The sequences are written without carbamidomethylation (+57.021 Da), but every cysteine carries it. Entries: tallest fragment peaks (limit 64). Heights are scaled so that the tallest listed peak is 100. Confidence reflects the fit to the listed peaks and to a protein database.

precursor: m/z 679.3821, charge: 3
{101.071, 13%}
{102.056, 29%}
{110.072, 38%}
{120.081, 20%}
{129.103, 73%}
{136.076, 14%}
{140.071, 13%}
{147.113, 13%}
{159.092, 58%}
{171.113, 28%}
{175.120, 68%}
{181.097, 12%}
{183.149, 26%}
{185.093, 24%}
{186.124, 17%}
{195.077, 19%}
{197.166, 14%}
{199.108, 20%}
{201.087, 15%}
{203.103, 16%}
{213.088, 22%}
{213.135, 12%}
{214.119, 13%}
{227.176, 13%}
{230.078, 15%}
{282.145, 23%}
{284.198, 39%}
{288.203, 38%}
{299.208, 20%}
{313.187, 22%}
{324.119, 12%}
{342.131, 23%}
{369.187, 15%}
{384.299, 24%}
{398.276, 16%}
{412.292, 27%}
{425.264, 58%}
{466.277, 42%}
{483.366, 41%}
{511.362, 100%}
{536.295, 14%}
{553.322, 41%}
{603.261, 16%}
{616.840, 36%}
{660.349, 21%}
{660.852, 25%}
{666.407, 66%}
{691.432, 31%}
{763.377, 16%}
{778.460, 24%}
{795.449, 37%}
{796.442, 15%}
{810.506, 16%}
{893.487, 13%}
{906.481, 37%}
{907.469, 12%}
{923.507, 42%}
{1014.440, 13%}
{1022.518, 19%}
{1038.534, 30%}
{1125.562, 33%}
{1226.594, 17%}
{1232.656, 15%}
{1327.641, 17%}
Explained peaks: 175.120 -> y1 +R; 288.203 -> y2 +L; 425.264 -> y3 +H; 213.135 -> y3^2; 553.322 -> y4 +Q; 666.407 -> y5 +L; 795.449 -> y6 +E; 923.507 -> y7 +Q; 1038.534 -> y8 +D; 1125.562 -> y9 +S; 763.377 -> y13^2; 186.124 -> b2 +KG; 299.208 -> b3 +L; 412.292 -> b4 +L; 511.362 -> b5 +V; 810.506 -> b8 +PTT; 536.295 -> y4-NH3; 906.481 -> y7-NH3; 384.299 -> a4; 483.366 -> a5; 171.113 -> int. GL; 181.097 -> int. PT-H2O; 185.093 -> int. TT-H2O; 199.108 -> int. PT; 203.103 -> int. TT; 227.176 -> int. LL; 284.198 -> int. GLL; 603.261 -> int. PTTTSD; 101.071 -> imm Q; 102.056 -> imm E; 110.072 -> imm H
Peptide call: KGLLVPTTTSDQELQHLR (0.90)
Matched intensity: 58%
Bonds covered: 14 of 17
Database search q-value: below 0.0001
Precursor neutral mass: 2035.124 Da
Residues the ladder does not order: K1-G2, P6-T8

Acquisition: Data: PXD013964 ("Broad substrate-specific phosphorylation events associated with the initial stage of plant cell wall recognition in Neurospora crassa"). This one is from Neurospora crassa. The proteins had been digested by trypsin. The spectra were recorded on Q Exactive.